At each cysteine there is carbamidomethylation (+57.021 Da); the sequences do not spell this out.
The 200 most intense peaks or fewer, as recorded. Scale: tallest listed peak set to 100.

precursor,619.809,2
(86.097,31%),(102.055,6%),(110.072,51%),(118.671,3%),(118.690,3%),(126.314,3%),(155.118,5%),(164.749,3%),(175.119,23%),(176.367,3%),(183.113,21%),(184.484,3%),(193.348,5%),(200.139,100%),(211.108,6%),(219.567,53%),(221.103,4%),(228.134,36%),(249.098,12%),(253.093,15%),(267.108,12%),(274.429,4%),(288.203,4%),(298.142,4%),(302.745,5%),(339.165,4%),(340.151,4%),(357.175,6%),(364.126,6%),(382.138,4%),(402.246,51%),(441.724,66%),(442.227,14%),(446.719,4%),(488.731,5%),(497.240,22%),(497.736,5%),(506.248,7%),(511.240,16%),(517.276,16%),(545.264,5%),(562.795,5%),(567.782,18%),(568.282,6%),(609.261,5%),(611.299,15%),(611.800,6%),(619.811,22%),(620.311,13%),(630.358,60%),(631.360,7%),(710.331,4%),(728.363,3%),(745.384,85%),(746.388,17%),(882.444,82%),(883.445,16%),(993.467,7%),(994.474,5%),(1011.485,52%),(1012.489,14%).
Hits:
1. NLEHDLDNLR - near certain
Elemental formula: C51H83N17O19
Intensity explained: 84%
Backbone bonds with an ion: 9 of 9
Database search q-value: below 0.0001
Peak annotations: a2 200.139 | y6 745.384 | y7 882.444 | y7++ 441.724 | y5 630.358 | y8 1011.485 | y3 402.246 | immonium H 110.072 | b2 228.134 | immonium L/I 86.097 | y1 175.119 | y8-H2O++ 497.240 | prec++ 619.811 | y6 13C 746.388 | y7 13C 883.445 | y4 517.276 | HD internal 253.093 | prec-NH3++ 611.299 | y7++ 13C 442.227 | y8 13C 1012.489 | prec++ 13C 620.311 | EH-H2O internal 249.098 | EH internal 267.108 | y5 13C 631.360 | y8-H2O 993.467 | y8++ 506.248 | EHD-H2O internal 364.126 | b2-NH3 211.108 | immonium E 102.055 | b3 357.175 | prec-NH3++ 13C 611.800 | b5 609.261 | y8-NH3++ 497.736 | y9++ 562.795 | y8-H2O 13C 994.474 | EHD internal 382.138 | y2 288.203 | b3-NH3 340.151 | b3-H2O 339.165 | y6-NH3 728.363

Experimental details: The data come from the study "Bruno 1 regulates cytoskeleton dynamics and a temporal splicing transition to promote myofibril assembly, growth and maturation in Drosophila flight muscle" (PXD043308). The analysed material came from Drosophila melanogaster. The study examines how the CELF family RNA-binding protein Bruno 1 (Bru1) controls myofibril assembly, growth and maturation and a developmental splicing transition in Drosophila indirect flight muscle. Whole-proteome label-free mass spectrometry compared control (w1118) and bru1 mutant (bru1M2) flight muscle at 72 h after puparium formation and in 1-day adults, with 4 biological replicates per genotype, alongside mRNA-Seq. Recorded for this sample: material: flight muscle. The digest was prepared with trypsin. MS instrument: Q Exactive HF | fragmentation: HCD.